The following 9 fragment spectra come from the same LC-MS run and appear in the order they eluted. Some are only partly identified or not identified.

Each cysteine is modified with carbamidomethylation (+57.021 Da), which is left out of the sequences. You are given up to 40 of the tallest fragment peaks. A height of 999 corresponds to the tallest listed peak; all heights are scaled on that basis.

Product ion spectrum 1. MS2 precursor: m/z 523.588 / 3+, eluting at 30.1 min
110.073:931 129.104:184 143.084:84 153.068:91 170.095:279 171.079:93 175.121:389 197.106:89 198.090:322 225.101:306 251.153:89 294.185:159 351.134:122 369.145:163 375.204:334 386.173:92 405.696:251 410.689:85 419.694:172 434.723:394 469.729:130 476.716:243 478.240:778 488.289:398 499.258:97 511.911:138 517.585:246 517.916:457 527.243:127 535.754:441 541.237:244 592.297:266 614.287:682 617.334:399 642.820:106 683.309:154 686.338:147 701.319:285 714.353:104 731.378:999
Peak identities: 110.073 -> Imm-H; 170.095 -> a2; 175.121 -> y1; 197.106 -> internal SH-CO; 198.090 -> b2; 225.101 -> internal SH; 369.145 -> b4-NH3; 375.204 -> y3; 386.173 -> b4; 410.689 -> b8-H2O++; 419.694 -> b8++; 434.723 -> y7++; 469.729 -> y8-NH3++; 476.716 -> b9++; 478.240 -> y8++; 488.289 -> y4; 499.258 -> b5; 517.585 -> parent-H2O+++; 517.916 -> parent-NH3+++; 527.243 -> y9-NH3++; 535.754 -> y9++; 541.237 -> b10++; 592.297 -> y10++; 614.287 -> b6; 617.334 -> y5; 642.820 -> y11++; 683.309 -> b7-H2O; 686.338 -> y12++; 701.319 -> b7; 714.353 -> y6-NH3; 731.378 -> y6
Candidates, best first: {"QS(-18.01)STLDSHNELAER": "80%", "QSS(-18.01)TLDSHNELAER": "10%", "another sequence or form": "10%"}
Source protein: Large ribosomal subunit assembly factor BipA (typA, A0A2R8A0V0)

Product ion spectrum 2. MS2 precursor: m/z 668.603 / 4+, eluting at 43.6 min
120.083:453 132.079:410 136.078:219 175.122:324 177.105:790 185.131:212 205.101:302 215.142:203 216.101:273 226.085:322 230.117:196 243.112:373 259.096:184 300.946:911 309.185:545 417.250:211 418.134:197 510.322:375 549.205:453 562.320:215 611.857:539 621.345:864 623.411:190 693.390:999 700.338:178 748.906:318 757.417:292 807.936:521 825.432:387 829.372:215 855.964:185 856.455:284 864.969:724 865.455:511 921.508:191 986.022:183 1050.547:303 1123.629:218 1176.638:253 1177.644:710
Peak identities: 136.078 -> Imm-Y; 175.122 -> y1; 215.142 -> internal TI; 216.101 -> internal NT; 226.085 -> b2-NH3; 230.117 -> internal TQ; 243.112 -> b2; 259.096 -> internal EE; 510.322 -> y4; 562.320 -> y9++; 611.857 -> y10++; 623.411 -> y5; 693.390 -> y11++; 700.338 -> b6; 748.906 -> y12-NH3++; 757.417 -> y12++; 807.936 -> y13++; 829.372 -> b7; 855.964 -> y14-H2O++; 856.455 -> y14-NH3++; 864.969 -> y14++; 921.508 -> y15++; 986.022 -> y16++; 1050.547 -> y17++; 1123.629 -> y9
Candidates, best first: {"NQNTIEEINTQYVEENKIHVVR as its M+1 isotope": "99%"}
Mods: none | Elemental formula: C114H184N34O40 | Theoretical neutral mass: 2669.3409 Da | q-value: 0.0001 | Source protein: lipoate--protein ligase (CKN69_08190, A0A2R7ZZB9) | Residues whose order the peaks leave open: N1-Q2, N3-I5, E14-K17, H19-V21

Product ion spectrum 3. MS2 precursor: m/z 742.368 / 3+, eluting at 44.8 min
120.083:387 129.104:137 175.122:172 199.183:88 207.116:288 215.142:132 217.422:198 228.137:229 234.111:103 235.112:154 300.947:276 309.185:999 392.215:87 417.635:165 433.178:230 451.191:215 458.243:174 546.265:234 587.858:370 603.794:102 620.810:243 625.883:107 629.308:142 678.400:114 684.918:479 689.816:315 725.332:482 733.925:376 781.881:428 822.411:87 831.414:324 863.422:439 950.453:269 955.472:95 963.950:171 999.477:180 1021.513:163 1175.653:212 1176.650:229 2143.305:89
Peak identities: 120.083 -> Imm-F; 175.122 -> y1; 207.116 -> a2; 215.142 -> internal TI; 235.112 -> b2; 433.178 -> b4-H2O; 451.191 -> b4; 458.243 -> y4; 546.265 -> b5-H2O; 603.794 -> y12++; 629.308 -> y6; 689.816 -> y14++; 725.332 -> y15++; 781.881 -> y16++; 822.411 -> y17-H2O++; 831.414 -> y17++; 863.422 -> y8; 950.453 -> y9; 1021.513 -> y10
Candidates, best first: {"SFDTIVLAGDNAASPHGNPGER": "99%"}
Mods: none | Elemental formula: C94H145N29O34 | Theoretical neutral mass: 2224.0509 Da | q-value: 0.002 | Residues whose order the peaks leave open: S1-F2, D3-T4, G9-D10, N11-A12, P15-H16, G17-N18, P19-E21

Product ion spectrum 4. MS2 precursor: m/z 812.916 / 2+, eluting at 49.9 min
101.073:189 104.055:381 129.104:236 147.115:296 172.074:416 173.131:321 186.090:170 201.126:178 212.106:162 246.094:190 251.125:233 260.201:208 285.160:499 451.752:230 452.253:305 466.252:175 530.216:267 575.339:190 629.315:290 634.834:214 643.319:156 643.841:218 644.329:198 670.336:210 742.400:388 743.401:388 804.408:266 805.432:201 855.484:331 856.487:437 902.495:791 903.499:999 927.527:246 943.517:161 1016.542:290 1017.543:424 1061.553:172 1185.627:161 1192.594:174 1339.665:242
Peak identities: 104.055 -> Imm-M; 172.074 -> b2; 285.160 -> b3; 575.339 -> y4; 670.336 -> y10++; 804.408 -> y6; 1061.553 -> y8; 1192.594 -> y9; 1339.665 -> y10
Candidates, best first: {"NGIFMEKNDWLTR as its M+1 isotope": "99%"}
Mods: none | Elemental formula: C72H110N20O21S | Theoretical neutral mass: 1622.7875 Da | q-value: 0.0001 | Source protein: Tyrosine decarboxylase (tdc, A0AAW8R8H0) | Residues whose order the peaks leave open: N1-G2, E6-K7, N8-D9, W10-R13

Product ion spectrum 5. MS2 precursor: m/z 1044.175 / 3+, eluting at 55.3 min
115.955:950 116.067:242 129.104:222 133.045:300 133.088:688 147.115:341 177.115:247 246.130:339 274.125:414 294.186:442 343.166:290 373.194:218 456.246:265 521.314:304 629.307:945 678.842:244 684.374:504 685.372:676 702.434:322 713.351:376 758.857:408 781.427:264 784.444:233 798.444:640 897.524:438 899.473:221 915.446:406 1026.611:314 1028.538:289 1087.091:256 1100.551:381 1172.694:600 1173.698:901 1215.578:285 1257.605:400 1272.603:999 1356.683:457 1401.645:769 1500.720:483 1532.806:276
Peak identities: 129.104 -> y1-H2O; 133.045 -> Imm-C(cam); 147.115 -> y1; 246.130 -> a2; 274.125 -> b2; 294.186 -> y2; 343.166 -> internal IND; 373.194 -> internal VCI; 521.314 -> y4; 629.307 -> b11++; 678.842 -> b12++; 684.374 -> y5; 685.372 -> y5 13C; 758.857 -> b13++; 899.473 -> y7; 915.446 -> b8; 1028.538 -> b9; 1100.551 -> y9; 1215.578 -> y10; 1257.605 -> b11; 1272.603 -> y11; 1356.683 -> b12; 1401.645 -> y12; 1500.720 -> y13
Candidates, best first: {"ICDRLGAEINDVCIVEGDSNTNYNLFK as its M+1 isotope": "99%"}
Mods: only the fixed ones | Elemental formula: C132H209N37O47S2 | Theoretical neutral mass: 3128.4543 Da | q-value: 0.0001 | Source protein: Helix-turn-helix transcriptional regulator (CKN69_05805, A0A2R8A313) | Residues whose order the peaks leave open: I1-C2, D3-E8, N10-D11, S19-N20, T21-N22, N24-L25

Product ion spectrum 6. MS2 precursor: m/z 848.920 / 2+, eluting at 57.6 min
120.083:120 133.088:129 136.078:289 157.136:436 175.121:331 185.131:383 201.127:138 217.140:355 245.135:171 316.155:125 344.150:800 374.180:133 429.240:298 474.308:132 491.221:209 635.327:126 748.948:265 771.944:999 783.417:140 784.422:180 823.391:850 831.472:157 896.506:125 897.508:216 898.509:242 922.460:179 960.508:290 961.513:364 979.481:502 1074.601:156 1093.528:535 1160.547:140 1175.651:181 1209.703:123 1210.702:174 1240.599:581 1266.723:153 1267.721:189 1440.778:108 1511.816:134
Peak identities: 120.083 -> Imm-F; 175.121 -> y1; 201.127 -> a2; 316.155 -> a3; 344.150 -> b3; 491.221 -> internal N(+0.98)DIF; 635.327 -> y5; 823.391 -> y7; 922.460 -> y8; 979.481 -> y9; 1093.528 -> y10; 1240.599 -> y11
Candidates, best first: {"IN(+0.98)DIFNGVGMTEMVR": "98%"}
Mods: deamidation on N2 | Elemental formula: C72H117N19O24S2 | Theoretical neutral mass: 1695.7960 Da | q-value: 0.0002 | Source protein: Phosphopentomutase (deoB, A0A4R9CID2) | Residues whose order the peaks leave open: I1-D3, G9-M10, T11-V14

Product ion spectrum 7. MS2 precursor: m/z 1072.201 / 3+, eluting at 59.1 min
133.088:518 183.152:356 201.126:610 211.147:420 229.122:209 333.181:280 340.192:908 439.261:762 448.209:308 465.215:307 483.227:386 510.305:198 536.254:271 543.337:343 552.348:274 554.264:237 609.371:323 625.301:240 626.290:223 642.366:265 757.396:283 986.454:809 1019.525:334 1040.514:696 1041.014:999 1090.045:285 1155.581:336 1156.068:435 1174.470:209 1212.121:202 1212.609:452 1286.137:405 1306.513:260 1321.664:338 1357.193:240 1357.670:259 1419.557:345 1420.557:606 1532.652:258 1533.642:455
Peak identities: 201.126 -> a2; 229.122 -> b2; 483.227 -> b5-H2O; 554.264 -> b6-H2O; 625.301 -> b7-H2O; 626.290 -> b7-NH3; 642.366 -> y6; 757.396 -> y7; 1019.525 -> y9; 1156.068 -> y22++; 1212.609 -> y23++; 1286.137 -> y24++; 1321.664 -> y25++
Candidates, best first: {"EVGNTAAFLMSDLSTGVN(+0.98)GDTIYVDKGTHLS as its M+1 isotope": "55%", "another sequence or form": "45%"}

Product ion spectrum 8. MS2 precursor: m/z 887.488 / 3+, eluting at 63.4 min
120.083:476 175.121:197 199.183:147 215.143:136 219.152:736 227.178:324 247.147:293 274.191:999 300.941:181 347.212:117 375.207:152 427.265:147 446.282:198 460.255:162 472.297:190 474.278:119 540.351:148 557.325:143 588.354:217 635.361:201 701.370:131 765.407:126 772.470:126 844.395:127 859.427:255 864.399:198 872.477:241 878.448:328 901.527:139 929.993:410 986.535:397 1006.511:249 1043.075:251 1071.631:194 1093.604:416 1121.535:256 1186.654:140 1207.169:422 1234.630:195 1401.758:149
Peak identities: 120.083 -> Imm-F; 175.121 -> y1; 199.183 -> internal LL-CO; 215.143 -> internal LT; 219.152 -> a2; 227.178 -> internal LL; 247.147 -> b2; 274.191 -> y2; 375.207 -> internal FGGL; 446.282 -> a5; 460.255 -> y4; 474.278 -> b5; 588.354 -> y5; 765.407 -> y14++; 772.470 -> y7; 872.477 -> y16++; 901.527 -> y8; 929.993 -> y17++; 986.535 -> y18++; 1043.075 -> y19++; 1071.631 -> y10; 1093.604 -> y20++; 1186.654 -> y11; 1207.169 -> y23++; 1401.758 -> y13
Candidates, best first: {"VFGGLTLLDTLQSQDGIEALKADVR as its M+1 isotope": "90%"}
Mods: none | Elemental formula: C117H195N31O39 | Theoretical neutral mass: 2658.4228 Da | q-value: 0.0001 | Source protein: Ribonucleoside-diphosphate reductase subunit beta (nrdF, A0A2R7ZUB4) | Residues whose order the peaks leave open: V1-F2, G3-L5, T10-L11, S13-Q14, G16-I17, A19-L20, A22-D23

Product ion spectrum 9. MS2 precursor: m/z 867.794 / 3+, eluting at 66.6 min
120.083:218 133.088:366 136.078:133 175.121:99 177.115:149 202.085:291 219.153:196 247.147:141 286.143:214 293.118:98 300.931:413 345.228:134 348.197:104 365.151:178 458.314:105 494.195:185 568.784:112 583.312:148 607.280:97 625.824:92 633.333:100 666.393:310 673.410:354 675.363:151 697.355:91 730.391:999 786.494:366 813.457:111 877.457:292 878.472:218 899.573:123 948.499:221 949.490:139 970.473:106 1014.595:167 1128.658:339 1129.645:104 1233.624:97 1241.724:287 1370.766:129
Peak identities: 120.083 -> Imm-F; 136.078 -> Imm-Y; 219.153 -> a2; 247.147 -> b2; 286.143 -> internal VAD; 348.197 -> b3; 583.312 -> internal PSIVAD; 633.333 -> y5; 666.393 -> y6-CH4SO; 675.363 -> b6-H2O; 730.391 -> y6; 813.457 -> y7-CH4SO; 877.457 -> y7; 948.499 -> y8; 970.473 -> b8; 1233.624 -> y11
Candidates, best first: {"FVTMTLYNPSIVADVAFPPIEM(+15.99)K as its M+2 isotope": "90%"}
Mods: oxidation on M22 | Elemental formula: C121H187N25O34S2 | Theoretical neutral mass: 2598.3114 Da | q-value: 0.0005 | Source protein: 2,3-bisphosphoglycerate-independent phosphoglycerate mutase (gpmI, A0A2R7ZYQ7) | Residues whose order the peaks leave open: F1-V2, M4-N8, P9-V12, A13-V15, P19-K23

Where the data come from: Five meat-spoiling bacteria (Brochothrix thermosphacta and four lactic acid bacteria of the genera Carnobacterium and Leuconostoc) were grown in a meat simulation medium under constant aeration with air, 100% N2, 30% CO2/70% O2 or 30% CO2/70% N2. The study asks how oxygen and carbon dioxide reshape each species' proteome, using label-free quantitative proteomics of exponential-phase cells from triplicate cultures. Sample details: material: bacterial cells; medium: meat simulation medium; time: exponential growth phase. The proteins were cleaved with trypsin. How were the spectra acquired? On Q Exactive HF-X, using HCD.